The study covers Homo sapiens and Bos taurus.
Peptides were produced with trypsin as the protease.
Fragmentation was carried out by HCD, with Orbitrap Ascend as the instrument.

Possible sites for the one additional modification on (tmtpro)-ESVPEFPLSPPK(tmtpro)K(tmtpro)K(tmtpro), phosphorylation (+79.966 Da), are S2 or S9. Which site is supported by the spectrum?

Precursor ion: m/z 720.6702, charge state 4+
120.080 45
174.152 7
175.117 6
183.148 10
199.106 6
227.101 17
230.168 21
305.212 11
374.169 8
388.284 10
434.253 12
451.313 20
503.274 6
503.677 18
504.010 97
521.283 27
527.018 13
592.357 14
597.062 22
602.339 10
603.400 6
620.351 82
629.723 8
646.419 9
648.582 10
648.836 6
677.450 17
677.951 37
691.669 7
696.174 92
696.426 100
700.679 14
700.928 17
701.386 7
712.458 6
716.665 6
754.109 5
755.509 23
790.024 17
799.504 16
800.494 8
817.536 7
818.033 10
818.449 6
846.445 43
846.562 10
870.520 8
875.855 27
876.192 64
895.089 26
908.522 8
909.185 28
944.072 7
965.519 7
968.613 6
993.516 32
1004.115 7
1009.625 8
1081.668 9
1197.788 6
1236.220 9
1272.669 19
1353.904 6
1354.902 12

Judged by b3 at 620.351, b5 at 846.445 and b6 at 993.516, the fit is to S9 and not to S2. It is on S9, making the peptide (tmtpro)-ESVPEFPLS(ph)PPK(tmtpro)K(tmtpro)K(tmtpro).

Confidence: 99%
Peak identities: 120.080: immonium F; 199.106: int. PE-28; 227.101: int. PE; 305.212: cleaved tag; 374.169: int. PEF; 434.253: b1; 451.313: y1; 503.274: b2-18; 504.010: y5^3; 521.283: b2; 592.357: a3; 602.339: b3-18; 620.351: b3; 629.723: y8^3; 696.174: parent-98^4; 696.426: parent-98^4 M+1; 754.109: y11^3; 755.509: y5^2; 790.024: y6-98^2; 818.449: a5; 846.445: b5; 846.562: y7-98^2; 895.089: y8-98^2; 944.072: y8^2; 965.519: a6; 968.613: y9-98^2; 993.516: b6; 1081.668: y11-98^2; 1272.669: b9-98